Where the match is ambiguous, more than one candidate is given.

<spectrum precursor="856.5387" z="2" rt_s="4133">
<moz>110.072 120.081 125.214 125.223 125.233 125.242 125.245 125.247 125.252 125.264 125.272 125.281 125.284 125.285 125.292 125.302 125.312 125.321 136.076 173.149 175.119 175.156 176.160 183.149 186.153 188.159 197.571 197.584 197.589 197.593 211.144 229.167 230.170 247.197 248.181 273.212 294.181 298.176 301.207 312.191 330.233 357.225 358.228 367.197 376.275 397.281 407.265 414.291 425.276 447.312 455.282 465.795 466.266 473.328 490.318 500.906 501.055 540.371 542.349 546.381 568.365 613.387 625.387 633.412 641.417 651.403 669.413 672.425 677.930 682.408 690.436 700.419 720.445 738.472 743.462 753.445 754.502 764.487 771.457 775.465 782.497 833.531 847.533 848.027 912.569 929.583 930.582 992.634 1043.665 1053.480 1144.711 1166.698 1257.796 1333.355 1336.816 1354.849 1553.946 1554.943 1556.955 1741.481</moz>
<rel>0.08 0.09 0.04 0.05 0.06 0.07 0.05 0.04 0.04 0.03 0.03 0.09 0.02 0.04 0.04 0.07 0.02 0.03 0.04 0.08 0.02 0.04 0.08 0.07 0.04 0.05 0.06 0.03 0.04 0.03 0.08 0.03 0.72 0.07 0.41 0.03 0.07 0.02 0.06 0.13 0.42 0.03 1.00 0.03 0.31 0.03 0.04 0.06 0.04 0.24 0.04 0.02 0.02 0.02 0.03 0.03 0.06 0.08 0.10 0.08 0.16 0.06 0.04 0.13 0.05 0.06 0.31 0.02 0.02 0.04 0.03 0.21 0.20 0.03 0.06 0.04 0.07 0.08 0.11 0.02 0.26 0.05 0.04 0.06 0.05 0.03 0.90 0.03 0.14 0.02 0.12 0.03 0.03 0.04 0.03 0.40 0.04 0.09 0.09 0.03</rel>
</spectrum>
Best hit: [TMT6plex]-QPLTLPLSSVAK[TMT6plex]
Probability correct: 0.99
Chemical formula: C73[13C]8H140N16[15N]2O21
Error: -1.2 ppm
Share of listed intensity explained: 65%
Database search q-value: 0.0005
Neutral mass: 1711.063 Da
Order taken from the database: none
Fragment assignments:
- 376.275: y1
- 447.312: y2
- 546.381: y3
- 633.412: y4
- 720.445: y5
- 833.531: y6
- 930.582: y7
- 465.795: y7 2+
- 1043.665: y8
- 1144.711: y9
- 1257.796: y10
- 1354.849: y11
- 677.930: y11 2+
- 358.228: b1
- 455.282: b2
- 568.365: b3
- 669.413: b4
- 782.497: b5
- 992.634: b7
- 1166.698: b9
- 912.569: y7-H2O
- 651.403: b4-H2O
- 764.487: b5-H2O
- 330.233: a1
- 540.371: a3
- 641.417: a4
- 754.502: a5
- 847.533: p-H2O 2+
- 848.027: p-NH3 2+
- 183.149: internal PL-CO
- 211.144: internal PL
- 294.181: internal PLT-H2O
- 298.176: internal PLS
- 312.191: internal PLT
- 425.276: internal PLTL
- 230.170: intact tag

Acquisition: Sample source (organism): Gadus morhua. Sample conditions: material: liver. Proteins were cut into peptides with trypsin. Data were collected with HCD fragmentation on Q Exactive.